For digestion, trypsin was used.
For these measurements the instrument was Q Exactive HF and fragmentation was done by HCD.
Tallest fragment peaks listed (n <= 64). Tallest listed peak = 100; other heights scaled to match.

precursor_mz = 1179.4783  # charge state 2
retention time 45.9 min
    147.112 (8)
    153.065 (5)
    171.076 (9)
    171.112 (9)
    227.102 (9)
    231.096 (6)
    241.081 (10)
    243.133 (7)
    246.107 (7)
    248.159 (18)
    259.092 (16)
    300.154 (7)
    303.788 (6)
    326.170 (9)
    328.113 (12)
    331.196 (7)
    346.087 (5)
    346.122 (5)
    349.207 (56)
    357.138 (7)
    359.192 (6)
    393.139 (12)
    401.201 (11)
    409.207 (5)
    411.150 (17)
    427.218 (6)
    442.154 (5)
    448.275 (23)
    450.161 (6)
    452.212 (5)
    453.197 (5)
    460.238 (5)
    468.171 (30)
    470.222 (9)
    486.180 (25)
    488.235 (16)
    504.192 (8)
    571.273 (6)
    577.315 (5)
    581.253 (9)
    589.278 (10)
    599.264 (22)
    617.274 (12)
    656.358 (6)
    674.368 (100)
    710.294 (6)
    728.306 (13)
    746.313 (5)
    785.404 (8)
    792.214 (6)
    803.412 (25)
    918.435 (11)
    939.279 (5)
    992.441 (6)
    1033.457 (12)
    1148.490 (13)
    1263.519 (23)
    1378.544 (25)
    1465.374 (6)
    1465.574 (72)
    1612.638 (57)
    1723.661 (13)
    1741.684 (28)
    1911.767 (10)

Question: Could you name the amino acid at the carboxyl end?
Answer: Lysine, K.

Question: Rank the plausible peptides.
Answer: EESTGLEFSDDDDDEPEVTTK (99%)

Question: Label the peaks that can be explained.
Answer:
mz,ion
674.368,y6
1465.574,y13
1612.638,y14
349.207,y3
1741.684,y15
486.180,b5-H2O
1378.544,y12
803.412,y7
1263.519,y11
448.275,y4
599.264,b6-H2O
248.159,y2
259.092,b2
1148.490,y10
728.306,b7-H2O
1723.661,y15-H2O
617.274,b6
1033.457,y9
328.113,b3-H2O
918.435,y8
401.201,TGLE internal
241.081,b2-H2O
589.278,a6
171.112,GL internal
227.102,EP internal
326.170,PEV internal
147.112,y1
504.192,b5
785.404,y7-H2O
243.133,LE internal
246.107,STG internal
300.154,GLE internal
331.196,y3-H2O
359.192,STGL internal
427.218,PEVT internal
656.358,y6-H2O
231.096,a2
346.122,b3
746.313,b7
346.087,DDD internal
577.315,y5

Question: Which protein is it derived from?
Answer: Major antigen-like (LOC116302485, A0A6P8ILG1, Actinia tenebrosa), residues 2803 to 2823.